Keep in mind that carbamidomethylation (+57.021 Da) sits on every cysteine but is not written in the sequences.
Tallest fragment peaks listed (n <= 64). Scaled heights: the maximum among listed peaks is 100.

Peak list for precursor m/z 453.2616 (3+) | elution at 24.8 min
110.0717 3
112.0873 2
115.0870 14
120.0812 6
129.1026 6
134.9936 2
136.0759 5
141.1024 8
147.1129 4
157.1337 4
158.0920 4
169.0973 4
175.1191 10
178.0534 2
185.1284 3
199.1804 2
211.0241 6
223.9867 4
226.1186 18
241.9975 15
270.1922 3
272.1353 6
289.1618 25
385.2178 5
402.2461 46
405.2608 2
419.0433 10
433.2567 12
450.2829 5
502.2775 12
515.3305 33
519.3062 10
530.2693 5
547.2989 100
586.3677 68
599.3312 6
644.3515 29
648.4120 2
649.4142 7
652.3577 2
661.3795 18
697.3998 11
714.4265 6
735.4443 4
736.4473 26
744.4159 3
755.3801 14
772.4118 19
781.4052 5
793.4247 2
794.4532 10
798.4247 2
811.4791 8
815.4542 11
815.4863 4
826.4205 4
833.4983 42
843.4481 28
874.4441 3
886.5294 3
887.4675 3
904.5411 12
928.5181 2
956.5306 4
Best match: RLYNPQAILGGR, 99%
Mods: none
Molecular formula: C60H100N20O16
Explained intensity: 67%
Bonds covered: 9 of 11
Protein match: Uncharacterized protein (ACA1_145900, L8GDY5)
Location: 836-847
Species: Acanthamoeba castellanii
Neutral mass: 1356.763 Da
Stretches of unproven order: R1-L2
Labelled peaks:
y1: 175.1191
y3: 289.1618
y4: 402.2461
y5: 515.3305
y6: 586.3677
y7: 714.4265
y8: 811.4791
b2: 270.1922
b3: 433.2567
b4: 547.2989
b5: 644.3515
b6: 772.4118
b7: 843.4481
b8: 956.5306
y1-NH3: 158.0920
y3-NH3: 272.1353
y4-NH3: 385.2178
y7-NH3: 697.3998
y8-NH3: 794.4532
b4-NH3: 530.2693
b6-NH3: 755.3801
b7-NH3: 826.4205
a3: 405.2608
a4: 519.3062
a6: 744.4159
a7: 815.4542
int AI-CO: 157.1337
int AI: 185.1284
int PQ: 226.1186
imm(R-NH3): 112.0873
imm(Y): 136.0759

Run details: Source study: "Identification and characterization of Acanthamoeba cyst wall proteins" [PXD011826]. The sample was sourced from Acanthamoeba castellanii str. Neff. Proteomic identification of cyst wall proteins of Acanthamoeba castellanii from purified mature cyst walls. Biological replicates were digested in solution or in gel with trypsin or chymotrypsin and analysed by LC-MS/MS to identify lectin families. Recorded for this sample: strain: Neff; material: purified mature cyst walls. The proteins underwent trypsin digestion.